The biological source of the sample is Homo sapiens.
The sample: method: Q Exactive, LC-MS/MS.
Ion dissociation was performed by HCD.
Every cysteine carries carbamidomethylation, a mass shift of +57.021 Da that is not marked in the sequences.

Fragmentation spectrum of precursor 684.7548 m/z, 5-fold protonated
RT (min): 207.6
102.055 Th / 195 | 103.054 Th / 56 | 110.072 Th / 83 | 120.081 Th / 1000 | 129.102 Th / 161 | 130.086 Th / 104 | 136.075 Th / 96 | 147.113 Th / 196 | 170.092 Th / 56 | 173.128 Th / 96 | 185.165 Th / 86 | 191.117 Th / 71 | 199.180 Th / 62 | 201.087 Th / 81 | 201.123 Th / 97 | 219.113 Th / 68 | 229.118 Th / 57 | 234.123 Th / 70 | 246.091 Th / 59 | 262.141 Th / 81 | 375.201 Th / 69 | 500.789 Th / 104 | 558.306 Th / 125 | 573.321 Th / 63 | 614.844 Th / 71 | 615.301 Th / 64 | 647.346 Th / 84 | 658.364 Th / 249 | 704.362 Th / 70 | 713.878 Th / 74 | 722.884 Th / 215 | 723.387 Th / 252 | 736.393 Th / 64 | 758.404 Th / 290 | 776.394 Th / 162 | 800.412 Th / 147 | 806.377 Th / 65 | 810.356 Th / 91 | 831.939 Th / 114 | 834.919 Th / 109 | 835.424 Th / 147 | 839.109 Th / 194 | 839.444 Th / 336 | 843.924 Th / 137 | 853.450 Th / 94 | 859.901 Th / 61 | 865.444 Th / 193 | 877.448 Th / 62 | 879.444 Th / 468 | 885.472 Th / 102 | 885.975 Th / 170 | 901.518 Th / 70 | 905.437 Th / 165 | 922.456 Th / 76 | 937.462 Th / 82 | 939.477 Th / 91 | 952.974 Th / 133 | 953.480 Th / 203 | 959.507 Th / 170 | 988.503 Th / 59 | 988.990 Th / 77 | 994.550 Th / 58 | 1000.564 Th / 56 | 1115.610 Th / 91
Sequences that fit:
- VVRYEEEPGLRAEASAFAESIDVELRQIDK (confidence 99%)
Modified residues: none
Elemental formula: C149H239N41O51
Error: +0.2 ppm
Intensity explained: 74%
Cleavages seen: 15 of 29
Species: Homo sapiens
Residues whose order the peaks leave open: V1-E5, P8-A14, E24-I28
Marked peaks:
102.055 immonium E
120.081 immonium F
129.102 y1-H2O
130.086 y1-NH3
136.075 immonium Y
147.113 y1
173.128 int SI-CO
191.117 int AF-CO
201.087 int AE
201.123 int SI
219.113 int AF
229.118 int ID
262.141 y2
500.789 y8^2+
558.306 y9^2+
614.844 y10^2+
647.346 b5
658.364 y11^2+
713.878 y12-H2O^2+
722.884 y12^2+
723.387 y12^2+ M+1
758.404 y13^2+
776.394 b6
800.412 b14^2+
831.939 y14^2+
834.919 b15-H2O^2+
835.424 b15-H2O^2+ M+1
839.109 y23^3+
839.444 y23^3+ M+1
843.924 b15^2+
879.444 b16^2+
901.518 y7
905.437 b7
952.974 b17^2+
953.480 b17^2+ M+1
988.503 b18^2+
1115.610 y9